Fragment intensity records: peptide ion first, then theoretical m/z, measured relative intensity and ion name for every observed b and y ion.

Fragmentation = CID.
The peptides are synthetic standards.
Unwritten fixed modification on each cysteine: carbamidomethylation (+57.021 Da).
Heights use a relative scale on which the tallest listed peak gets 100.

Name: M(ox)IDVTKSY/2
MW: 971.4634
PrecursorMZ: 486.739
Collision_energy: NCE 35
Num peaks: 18
182.081 23 y1
261.127 24 b2
269.113 29 y2
299.166 1 y5++
352.686 1 b6++
356.679 2 y6++
376.154 22 b3
396.202 19 b7++
397.208 25 y3
413.221 1 y7++
475.222 20 b4
498.256 30 y4
576.270 15 b5
597.324 21 y5
704.365 16 b6
712.351 100 y6
791.397 25 b7
825.435 4 y7

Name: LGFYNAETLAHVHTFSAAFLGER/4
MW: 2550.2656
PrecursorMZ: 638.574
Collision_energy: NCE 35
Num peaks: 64
237.637 2 y4++
304.162 3 y2
311.171 8 y5++
318.181 5 b3
346.690 2 y6++
361.183 57 y3
382.208 1 y7++
412.544 1 y11+++
425.725 2 y8++
474.267 39 y4
481.245 2 b4
485.246 1 b13+++
491.253 2 y13+++
499.259 1 y9++
514.932 1 y14+++
518.928 5 b14+++
552.627 9 y15+++
586.309 8 y16+++
595.287 3 b5
596.962 17 b16+++
618.312 3 y11++
620.641 16 b17+++
621.336 50 y5
629.323 18 y17+++
644.320 11 b18+++
653.002 4 y18+++
658.835 1 b12++
666.325 2 b6
667.846 2 y12++
691.017 34 y19+++
692.373 22 y6
693.343 28 b19+++
727.365 8 b13++
736.376 11 y13++
745.371 79 y20+++
763.410 14 y7
771.894 11 y14++
777.889 9 b14++
793.059 2 b22+++
794.394 98 y21+++
795.367 52 b7
813.401 100 y22+++
828.436 6 y15++
850.442 22 y8
851.423 21 b15++
878.960 5 y16++
894.939 7 b16++
896.415 4 b8
930.457 13 b17++
943.481 3 y17++
965.976 66 b18++
979.000 3 y18++
997.510 2 y9
1009.499 1 b9
1036.021 3 y19++
1039.510 59 b19++
1080.536 1 b10
1096.052 1 b20++
1098.558 1 y10
1117.553 1 y20++
1124.563 1 b21++
1217.595 1 b11
1235.617 1 y11
1316.663 1 b12

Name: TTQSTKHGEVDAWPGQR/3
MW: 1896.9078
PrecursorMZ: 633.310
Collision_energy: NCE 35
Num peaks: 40
203.103 5 b2
229.130 5 y4++
303.178 7 y2
322.169 3 y5++
324.172 1 b6++
331.161 3 b3
360.199 5 y3
415.201 1 y7++
418.193 2 b4
421.212 6 b8++
457.252 100 y4
485.733 18 b9++
519.241 5 b5
529.257 6 y9++
535.267 17 b10++
592.781 26 b11++
626.297 8 y11++
643.331 25 y5
647.336 2 b6
690.344 7 y12++
714.368 24 y6
721.339 54 b13++
740.868 7 y13++
769.865 6 b14++
784.384 34 y14++
784.395 34 b7
829.395 31 y7
841.416 2 b8
848.414 43 y15++
862.405 3 b16++
928.464 11 y8
970.459 2 b9
1057.506 2 y9
1069.527 2 b10
1114.528 3 y10
1184.554 1 b11
1251.587 2 y11
1255.591 2 b12
1379.682 1 y12
1441.671 1 b13

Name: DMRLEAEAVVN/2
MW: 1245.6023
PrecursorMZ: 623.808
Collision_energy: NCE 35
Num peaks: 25
232.129 12 y2
247.075 1 b2
323.155 1 b5++
331.198 3 y3
402.235 4 y4
403.176 3 b3
423.195 1 b7++
458.713 7 b8++
500.775 12 y9++
508.247 57 b9++
516.260 4 b4
531.277 4 y5
557.782 100 b10++
566.295 23 y10++
602.314 17 y6
645.302 7 b5
716.340 6 b6
731.357 4 y7
844.441 2 y8
845.382 10 b7
916.419 11 b8
1000.542 9 y9
1015.488 44 b9
1114.556 19 b10
1131.583 1 y10

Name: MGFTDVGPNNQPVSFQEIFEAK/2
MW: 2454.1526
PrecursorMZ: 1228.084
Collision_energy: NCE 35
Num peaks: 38
347.193 1 y3
437.185 1 b4
494.261 12 y4
552.212 3 b5
607.345 6 y5
651.281 6 b6
708.302 5 b7
711.867 5 y12++
736.388 6 y6
768.888 2 y13++
805.355 1 b8
864.446 5 y7
874.436 7 y15++
902.947 12 y16++
919.398 4 b9
952.481 15 y17++
1009.995 5 y18++
1011.515 15 y8
1033.441 6 b10
1098.547 42 y9
1134.053 3 y20++
1161.499 26 b11
1162.563 8 y21++
1197.615 21 y10
1258.552 1 b12
1294.668 100 y11
1357.620 14 b13
1422.726 11 y12
1444.653 4 b14
1536.769 7 y13
1591.721 7 b15
1650.812 3 y14
1719.780 6 b16
1747.865 33 y15
1804.886 51 y16
1848.822 3 b17
1903.955 1 y17
1961.906 9 b18

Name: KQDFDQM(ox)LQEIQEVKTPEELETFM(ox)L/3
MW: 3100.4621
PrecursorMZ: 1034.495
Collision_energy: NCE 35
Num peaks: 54
372.188 1 b3
426.206 5 y3
455.192 1 b7++
519.256 1 b4
527.253 7 y4
575.763 1 b9++
634.283 3 b5
640.285 2 b10++
656.296 5 y5
677.334 1 y11++
696.827 4 b11++
726.868 2 y12++
760.856 6 b12++
762.342 3 b6
769.380 5 y6
791.389 1 y13++
825.377 13 b13++
855.419 3 y14++
874.912 33 b14++
898.423 3 y7
909.377 3 b7
938.959 17 b15++
976.482 4 y16++
989.483 61 b16++
1022.461 5 b8
1027.465 1 y8
1040.511 1 y17++
1102.531 12 b18++
1124.518 20 y9
1150.520 5 b9
1167.052 29 b19++
1170.571 1 y19++
1223.594 45 b20++
1225.566 16 y10
1234.600 3 y20++
1279.562 9 b10
1288.115 74 b21++
1292.114 1 y21++
1338.639 42 b22++
1353.661 13 y11
1365.648 1 y22++
1392.646 6 b11
1412.173 100 b23++
1452.729 4 y12
1485.691 2 b24++
1520.705 2 b12
1581.772 2 y13
1649.748 2 b13
1709.830 1 y14
1748.816 4 b14
1822.914 1 y15
1876.911 1 b15
1951.957 1 y16
1977.959 1 b16

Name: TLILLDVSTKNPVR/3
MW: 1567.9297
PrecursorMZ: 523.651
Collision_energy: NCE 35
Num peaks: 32
175.119 1 y1
186.124 1 y3++
215.139 14 b2
243.145 1 y4++
274.187 1 y2
307.193 1 y5++
328.223 5 b3
357.716 1 y6++
371.240 2 y3
401.233 1 y7++
441.307 2 b4
450.767 2 y8++
485.283 2 y4
508.280 5 y9++
542.834 1 b10++
554.391 1 b5
564.822 11 y10++
599.856 1 b11++
621.364 29 y11++
648.382 1 b12++
669.418 3 b6
677.906 100 y12++
697.916 1 b13++
714.426 1 y6
734.448 1 y13++
768.487 1 b7
801.458 1 y7
855.519 1 b8
900.526 1 y8
956.566 1 b9
1084.661 1 b10
1198.704 1 b11

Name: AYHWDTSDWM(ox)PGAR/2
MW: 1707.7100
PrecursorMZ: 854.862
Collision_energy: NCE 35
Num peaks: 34
246.156 1 y2
303.178 1 y3
372.167 23 b3
400.230 29 y4
424.690 1 y7++
431.180 1 b7++
468.206 1 y8++
547.266 9 y5
558.246 10 b4
576.243 1 y10++
581.733 1 b9++
655.251 10 b10++
669.283 12 y11++
673.273 26 b5
703.777 1 b11++
732.288 1 b12++
733.345 40 y6
737.812 100 y12++
767.806 1 b13++
774.321 10 b6
819.344 6 y13++
848.372 1 y7
861.353 2 b7
935.404 18 y8
976.380 29 b8
1036.452 24 y9
1151.479 46 y10
1162.459 13 b9
1309.494 27 b10
1337.558 45 y11
1406.547 1 b11
1463.568 1 b12
1474.617 1 y12
1534.606 5 b13